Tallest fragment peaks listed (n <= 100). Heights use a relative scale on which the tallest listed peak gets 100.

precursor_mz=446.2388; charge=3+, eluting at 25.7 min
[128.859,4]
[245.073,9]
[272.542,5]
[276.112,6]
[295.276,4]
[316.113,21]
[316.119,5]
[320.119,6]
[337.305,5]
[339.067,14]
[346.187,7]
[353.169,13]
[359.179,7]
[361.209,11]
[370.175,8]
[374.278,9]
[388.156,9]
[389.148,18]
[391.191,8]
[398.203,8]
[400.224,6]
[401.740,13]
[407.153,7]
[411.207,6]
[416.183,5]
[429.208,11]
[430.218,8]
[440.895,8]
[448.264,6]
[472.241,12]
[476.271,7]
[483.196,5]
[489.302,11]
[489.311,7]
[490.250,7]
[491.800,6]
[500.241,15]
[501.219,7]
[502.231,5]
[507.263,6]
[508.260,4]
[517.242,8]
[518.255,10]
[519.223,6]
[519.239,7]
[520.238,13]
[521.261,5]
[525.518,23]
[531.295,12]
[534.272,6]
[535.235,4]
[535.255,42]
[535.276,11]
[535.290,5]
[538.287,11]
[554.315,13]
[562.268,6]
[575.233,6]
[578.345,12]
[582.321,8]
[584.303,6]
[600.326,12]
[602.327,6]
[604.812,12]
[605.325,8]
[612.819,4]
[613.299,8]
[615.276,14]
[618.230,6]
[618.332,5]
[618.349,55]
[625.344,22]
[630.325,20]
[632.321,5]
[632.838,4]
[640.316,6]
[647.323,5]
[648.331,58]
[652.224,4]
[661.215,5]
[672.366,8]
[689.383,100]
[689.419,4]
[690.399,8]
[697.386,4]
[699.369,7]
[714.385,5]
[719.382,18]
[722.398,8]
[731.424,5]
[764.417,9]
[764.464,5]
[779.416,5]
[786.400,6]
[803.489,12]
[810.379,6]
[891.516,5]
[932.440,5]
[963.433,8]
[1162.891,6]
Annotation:
m/z 374.278: y3
m/z 489.302: y4
m/z 618.349: y5
m/z 689.383: y6
m/z 401.740: y7(2+)
m/z 604.812: y11(2+)
m/z 535.255: b5
m/z 648.331: b6
m/z 719.382: b7
m/z 963.433: b9
m/z 600.326: y5-H2O
m/z 672.366: y6-NH3
m/z 538.287: y10-H2O(2+)
m/z 517.242: b5-H2O
m/z 630.325: b6-H2O
m/z 316.113: int(AED)
m/z 472.241: int(EDVK)
Putative peptide: KDGFSLAEDVKK, very high
Molecular formula: C59H97N15O20 | Cleavages seen: 6 of 11 | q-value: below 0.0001 | Measured neutral mass: 1335.695 Da | Order taken from the database: D2-S5, V10-K12

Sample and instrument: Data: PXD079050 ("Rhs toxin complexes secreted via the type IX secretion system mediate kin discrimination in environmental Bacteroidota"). The origin of the sample is Chryseobacterium nematophagum. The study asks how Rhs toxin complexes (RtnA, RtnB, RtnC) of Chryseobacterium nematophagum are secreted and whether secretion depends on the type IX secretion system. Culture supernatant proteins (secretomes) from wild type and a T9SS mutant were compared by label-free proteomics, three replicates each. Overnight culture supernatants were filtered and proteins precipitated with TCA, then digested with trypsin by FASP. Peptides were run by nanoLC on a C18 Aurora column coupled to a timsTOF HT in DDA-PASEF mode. Experimental condition: material: culture supernatant (secreted proteins); genotype: wild type; time: overnight culture; extract: TCA precipitation. Digest: trypsin. Instrument of acquisition: timsTOF HT.